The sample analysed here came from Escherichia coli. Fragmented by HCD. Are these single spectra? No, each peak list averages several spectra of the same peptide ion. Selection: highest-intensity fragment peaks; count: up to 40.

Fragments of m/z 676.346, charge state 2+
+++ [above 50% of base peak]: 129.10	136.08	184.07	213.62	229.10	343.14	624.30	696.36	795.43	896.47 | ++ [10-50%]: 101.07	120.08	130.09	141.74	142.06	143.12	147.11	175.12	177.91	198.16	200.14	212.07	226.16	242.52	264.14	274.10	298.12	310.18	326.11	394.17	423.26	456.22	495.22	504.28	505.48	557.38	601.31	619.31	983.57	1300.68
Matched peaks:
- y1 +K, 147.11
- y2 +Y, 310.18
- y3 +L, 423.26
- y6 +SAD, 696.36
- y7 +V, 795.43
- y8 +T, 896.47
- b2 +[Carbamidomethyl]-GN, 229.10
- b3 +N, 343.14
- b4 +L, 456.22
- y1-H2O, 129.10
- y1-NH3, 130.09
- b2-NH3, 212.07
- b3-NH3, 326.11
- int SAD, 274.10
- imm(Y), 136.08
Suggested sequence: [Carbamidomethyl]-GNNLTVSADLYK
Assignment confidence: 99%
Could also be: -
Modifications: carbamidomethylation on the N-terminus | Chemical formula: C58H94N16O21 | Monoisotopic mass: 1350.6779 Da | Cleavages seen: 8 of 11 | Species: Escherichia coli | Order taken from the database: G1-N2, S7-D9